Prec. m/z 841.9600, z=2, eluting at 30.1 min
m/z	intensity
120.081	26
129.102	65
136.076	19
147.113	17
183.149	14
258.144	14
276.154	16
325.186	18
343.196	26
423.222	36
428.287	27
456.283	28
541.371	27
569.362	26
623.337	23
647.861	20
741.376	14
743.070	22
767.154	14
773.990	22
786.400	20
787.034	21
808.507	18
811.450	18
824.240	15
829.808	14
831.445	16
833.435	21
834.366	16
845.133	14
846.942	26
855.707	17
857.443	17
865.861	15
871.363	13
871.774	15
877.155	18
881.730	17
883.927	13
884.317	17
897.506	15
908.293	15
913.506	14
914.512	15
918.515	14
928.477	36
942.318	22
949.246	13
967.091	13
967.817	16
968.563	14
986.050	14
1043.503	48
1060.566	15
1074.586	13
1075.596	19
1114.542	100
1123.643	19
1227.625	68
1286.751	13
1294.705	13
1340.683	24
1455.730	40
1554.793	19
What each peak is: y10 (1114.542), y11 (1227.625), y1-H2O (129.102), y9 (1043.503), y13 (1455.730), y3 (423.222), y8 (928.477), b4 (456.283), a4 (428.287), a5 (541.371), b5 (569.362), Imm-F (120.081), b3 (343.196), y5 (623.337), parent-NH3++ (833.435), y6 (786.400), Imm-Y (136.076), y14 (1554.793), b3-H2O (325.186), y1 (147.113), y7 (857.443), y2 (276.154), b9 (897.506), b10 (1060.566), y2-H2O (258.144)
Interpretation: KVDIIADAAYSIFQ(deam)K, probability 90%
Elemental formula: C78H123N17O24
Mass error: +7.6 ppm
Intensity explained: 55%
Cleavages seen: 13 of 14
Measured neutral mass: 1681.905 Da

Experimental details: Sampled organism(s): Homo sapiens. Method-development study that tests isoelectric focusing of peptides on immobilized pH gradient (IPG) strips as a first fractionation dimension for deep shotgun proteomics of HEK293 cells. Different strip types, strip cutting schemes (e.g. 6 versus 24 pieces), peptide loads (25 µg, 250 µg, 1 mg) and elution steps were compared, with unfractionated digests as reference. Sample conditions: run type: fraction series; strain: HEK293; material: cells; fraction: 14. The protein sample was treated with trypsin for digestion. Fragmented by HCD.